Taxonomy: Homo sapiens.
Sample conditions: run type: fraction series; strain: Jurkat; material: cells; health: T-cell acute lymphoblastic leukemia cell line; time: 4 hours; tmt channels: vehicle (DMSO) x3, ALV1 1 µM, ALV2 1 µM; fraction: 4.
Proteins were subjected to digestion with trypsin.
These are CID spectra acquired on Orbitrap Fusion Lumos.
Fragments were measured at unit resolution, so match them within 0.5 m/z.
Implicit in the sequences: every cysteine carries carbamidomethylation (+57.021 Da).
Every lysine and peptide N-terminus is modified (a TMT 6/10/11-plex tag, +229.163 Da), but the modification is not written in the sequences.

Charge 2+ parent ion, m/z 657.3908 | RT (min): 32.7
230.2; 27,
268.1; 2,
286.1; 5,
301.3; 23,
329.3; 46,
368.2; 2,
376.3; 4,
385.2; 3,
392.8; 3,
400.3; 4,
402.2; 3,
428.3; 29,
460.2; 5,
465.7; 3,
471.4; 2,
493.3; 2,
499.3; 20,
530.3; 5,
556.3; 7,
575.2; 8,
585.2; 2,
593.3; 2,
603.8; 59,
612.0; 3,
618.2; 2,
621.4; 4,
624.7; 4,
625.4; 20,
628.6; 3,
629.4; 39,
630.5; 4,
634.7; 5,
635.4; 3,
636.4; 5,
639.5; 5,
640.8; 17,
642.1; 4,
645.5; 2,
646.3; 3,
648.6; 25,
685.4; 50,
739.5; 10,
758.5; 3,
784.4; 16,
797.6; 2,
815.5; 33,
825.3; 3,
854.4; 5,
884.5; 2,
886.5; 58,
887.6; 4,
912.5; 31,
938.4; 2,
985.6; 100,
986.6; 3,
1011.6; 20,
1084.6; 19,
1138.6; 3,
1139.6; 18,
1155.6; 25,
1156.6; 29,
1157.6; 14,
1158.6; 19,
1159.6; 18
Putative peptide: VVAGEVQVQR [0.99]
Monoisotopic mass: 1312.7666 Da; Error: +0.3 ppm; Matched intensity: 62%; Backbone bonds with an ion: 9 of 9; Protein: Immunoglobulin superfamily member 8 (IGSF8, Q969P0); Organism: Homo sapiens; Neutral mass: 1312.767 Da; Order not fixed by the main ion series: none
Interpreted peaks:
  286.1 y2-NH3
  301.3 a1
  329.3 b1
  385.2 y3-NH3
  400.3 a2
  402.2 y3
  428.3 b2
  471.4 a3
  493.3 y9 2+
  499.3 b3
  530.3 y4
  556.3 b4
  629.4 y5
  630.5 y5 M+1
  648.6 parent-H2O 2+
  685.4 b5
  758.5 y6
  784.4 b6
  815.5 y7
  884.5 a7
  886.5 y8
  887.6 y8 M+1
  912.5 b7
  985.6 y9
  986.6 y9 M+1
  1011.6 b8
  1139.6 b9